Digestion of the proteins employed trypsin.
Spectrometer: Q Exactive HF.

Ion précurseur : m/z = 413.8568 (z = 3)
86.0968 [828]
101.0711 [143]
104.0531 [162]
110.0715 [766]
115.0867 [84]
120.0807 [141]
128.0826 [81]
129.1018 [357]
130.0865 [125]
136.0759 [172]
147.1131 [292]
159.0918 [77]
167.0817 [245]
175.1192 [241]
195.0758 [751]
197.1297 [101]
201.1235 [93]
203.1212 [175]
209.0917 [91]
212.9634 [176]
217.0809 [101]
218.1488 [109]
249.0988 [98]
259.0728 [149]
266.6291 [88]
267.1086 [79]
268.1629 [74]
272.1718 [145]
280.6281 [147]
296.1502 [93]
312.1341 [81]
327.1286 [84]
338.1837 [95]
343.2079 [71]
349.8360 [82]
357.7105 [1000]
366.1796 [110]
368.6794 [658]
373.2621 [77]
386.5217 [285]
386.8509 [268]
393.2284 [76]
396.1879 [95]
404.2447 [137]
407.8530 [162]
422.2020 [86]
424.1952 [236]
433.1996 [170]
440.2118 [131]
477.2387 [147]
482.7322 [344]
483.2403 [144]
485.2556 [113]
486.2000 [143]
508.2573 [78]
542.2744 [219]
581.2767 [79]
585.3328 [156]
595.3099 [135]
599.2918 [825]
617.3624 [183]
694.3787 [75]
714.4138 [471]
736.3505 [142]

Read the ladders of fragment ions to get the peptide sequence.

From precursor m/z 413.8568 and charge 3+, the neutral mass comes to 1238.549 Da.

In the y series, reading runs from the C-terminus and begins at water plus a proton (19.018):
y1 175.1192: +156.1014 = R
y2 338.1837: +163.0645 = Y
y3 485.2556: +147.0719 = F
y4 542.2744: +57.0188 = G
y5 599.2918: +57.0174 = G
y6 736.3505: +137.0587 = H
Delta (MH+ - last y): 503.21 = a gap of unknown composition

The steps fix [gap 503.21]HGGFYR, where a mass stands for residues that they leave open.

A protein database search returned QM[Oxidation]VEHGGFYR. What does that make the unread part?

503.21 = QM[Oxidation]VE (calculated 503.205)
Total: 1238.550 Da calculated, 1238.549 Da from the precursor.

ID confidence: firm
Fragment assignments:
175.1192,y1
338.1837,y2
485.2556,y3
542.2744,y4
599.2918,y5
736.3505,y6
368.6794,y6²⁺
433.1996,y7²⁺
482.7322,y8²⁺
424.1952,y7-H2O²⁺
259.0728,b2-NH3
440.2118,b4-CH4SO
486.2000,b4-H2O
312.1341,b5-H2O²⁺
101.0711,a1
407.8530,precursor-H2O³⁺
366.1796,int VEH
104.0531,Imm-M
110.0715,Imm-H
120.0807,Imm-F
136.0759,Imm-Y